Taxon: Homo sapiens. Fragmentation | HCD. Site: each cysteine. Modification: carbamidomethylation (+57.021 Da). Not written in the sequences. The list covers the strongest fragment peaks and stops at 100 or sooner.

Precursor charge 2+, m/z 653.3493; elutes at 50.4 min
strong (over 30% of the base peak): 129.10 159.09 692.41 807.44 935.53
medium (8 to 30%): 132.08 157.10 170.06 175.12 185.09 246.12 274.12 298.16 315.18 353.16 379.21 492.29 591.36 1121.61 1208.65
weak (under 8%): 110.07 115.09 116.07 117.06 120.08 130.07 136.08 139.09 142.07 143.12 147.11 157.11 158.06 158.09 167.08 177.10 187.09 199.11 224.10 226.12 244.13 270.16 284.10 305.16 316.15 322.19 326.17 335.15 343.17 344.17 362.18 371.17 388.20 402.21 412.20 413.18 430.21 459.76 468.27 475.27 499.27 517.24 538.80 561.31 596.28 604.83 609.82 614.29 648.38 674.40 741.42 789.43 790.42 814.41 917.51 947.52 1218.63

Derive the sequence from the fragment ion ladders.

The neutral mass of the precursor (m/z 653.3493, 2+) is 1304.684 Da.

The y-ion series, read from the C-terminus, with a start of 19.018 (water plus a proton):
y1 175.12: +156.10 = R
y2 322.19: +147.07 = F
y3 379.21: +57.02 = G
y4 492.29: +113.08 = L/I
y5 591.36: +99.07 = V
y6 692.41: +101.05 = T
y7 807.44: +115.03 = D
y8 935.53: +128.09 = K
y9 1121.61: +186.08 = W
y10 1208.65: +87.04 = S
Spacing between the final y ion and MH+: 97.04 = P

The b series is read from the N-terminus and starts from a proton (1.007):
b2 185.09: +184.08 = a gap that fits P + S (order open)
b3 371.17: +186.08 = W
b4 499.27: +128.10 = K
b5 614.29: +115.02 = D
b7 814.41: +200.12 = a gap that fits L/I + S, or T + V (order open)

Peptide: PSWKDTVLGFR | calculated mass: 1304.688 Da. The ladders do not distinguish L from I.

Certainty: 99%
Assigned peaks: Imm-F 120.08, a2+ 157.10, y1-H2O+ 157.11, y1-NH3+ 158.09, Imm-W 159.09, b2-H2O+ 167.08, y1+ 175.12, b2+ 185.09, internal-KD 244.13, internal-SW-CO 246.12, internal-SW 274.12, y2-NH3+ 305.16, internal-WK 315.18, internal-DTV 316.15, y2+ 322.19, a3+ 343.17, b3-H2O+ 353.16, y3-NH3+ 362.18, b3+ 371.17, y3+ 379.21, internal-SWK 402.21, internal-WKD 430.21, y8-NH3++ 459.76, y8++ 468.27, y4-NH3+ 475.27, y4+ 492.29, b4+ 499.27, internal-SWKD 517.24, y9++ 561.31, y5+ 591.36, b5-H2O+ 596.28, y10++ 604.83, b5+ 614.29, y6-H2O+ 674.40, y6+ 692.41, y7-H2O+ 789.43, y7+ 807.44, b7+ 814.41, y8-H2O+ 917.51, y8+ 935.53, y9+ 1121.61, y10+ 1208.65